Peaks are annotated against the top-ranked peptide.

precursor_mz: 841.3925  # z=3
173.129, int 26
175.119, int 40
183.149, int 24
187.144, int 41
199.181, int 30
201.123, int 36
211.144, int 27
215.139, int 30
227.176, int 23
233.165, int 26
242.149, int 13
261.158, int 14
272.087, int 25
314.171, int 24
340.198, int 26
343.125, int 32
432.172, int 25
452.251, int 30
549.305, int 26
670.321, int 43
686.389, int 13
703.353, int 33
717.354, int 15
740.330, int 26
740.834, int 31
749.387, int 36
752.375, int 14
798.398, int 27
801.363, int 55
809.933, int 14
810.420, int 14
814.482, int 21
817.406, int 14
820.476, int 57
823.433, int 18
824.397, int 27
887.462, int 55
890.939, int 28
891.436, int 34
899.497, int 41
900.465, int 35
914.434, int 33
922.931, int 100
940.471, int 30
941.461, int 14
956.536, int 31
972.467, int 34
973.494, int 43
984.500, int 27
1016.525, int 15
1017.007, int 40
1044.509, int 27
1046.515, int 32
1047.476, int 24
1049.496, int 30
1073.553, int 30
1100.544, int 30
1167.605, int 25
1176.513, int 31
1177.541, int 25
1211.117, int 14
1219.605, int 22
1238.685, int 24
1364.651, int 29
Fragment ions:
b3-H2O: 272.087
int(PNK): 340.198
b4-H2O: 343.125
b5: 432.172
y4: 452.251
y6: 670.321
y7: 801.363
y16-CH4SO^2: 890.939
y16-CH4SO^2+i: 891.436
y16^2: 922.931
y17-CH4SO^2: 940.471
y17^2: 972.467
y9: 1047.476
y10: 1176.513
Call: SDSAAFVPNKESLEM[Oxidation]VMSMGFTK - 90%
PTMs: oxidation on M15 | Formula: C108H172N26O37S3 | Mass error: +0.7 ppm | Intensity explained: 28% | Bond coverage: 8 of 22 | Species: Nasonia vitripennis | Precursor neutral mass: 2521.156 Da | Order taken from the database: S1-A5, P8-L13, M15-V16, S18-M19, G20-K23

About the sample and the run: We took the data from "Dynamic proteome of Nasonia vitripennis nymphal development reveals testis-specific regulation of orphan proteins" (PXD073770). Organism of origin: Nasonia vitripennis. The protein sample was treated with trypsin for digestion. For these measurements the instrument was Q Exactive HF.